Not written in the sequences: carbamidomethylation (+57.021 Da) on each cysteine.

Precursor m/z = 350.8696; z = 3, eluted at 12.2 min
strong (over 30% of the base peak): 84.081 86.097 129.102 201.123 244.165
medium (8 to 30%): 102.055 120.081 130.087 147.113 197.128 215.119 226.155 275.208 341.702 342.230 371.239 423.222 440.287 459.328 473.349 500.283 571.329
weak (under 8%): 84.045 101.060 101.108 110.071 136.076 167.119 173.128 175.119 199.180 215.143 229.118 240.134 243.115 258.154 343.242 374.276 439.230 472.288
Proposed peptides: {"RTIEKFEK": "99%"}
Modifications: none
Molecular formula: C47H79N13O14
Monoisotopic mass: 1049.5869 Da
Error: +0.0 ppm
Observed mass: 1049.587 Da
Fragment assignments: y1-H2O = 129.102 | immonium K-NH3 = 84.081 | immonium L/I = 86.097 | y1 = 147.113 | immonium F = 120.081 | y1-NH3 = 130.087 | immonium E = 102.055 | b3 = 371.239 | y3 = 423.222 | b4 = 500.283 | a4 = 472.288 | a3 = 343.242 | immonium E-H2O = 84.045 | b2 = 258.154 | immonium K = 101.108 | y7-NH3 2+ = 439.230

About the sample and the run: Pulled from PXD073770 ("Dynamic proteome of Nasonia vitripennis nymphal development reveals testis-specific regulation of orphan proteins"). The sample under study is from Nasonia vitripennis. The peptides come from proteins digested with trypsin. MS instrument: Q Exactive HF.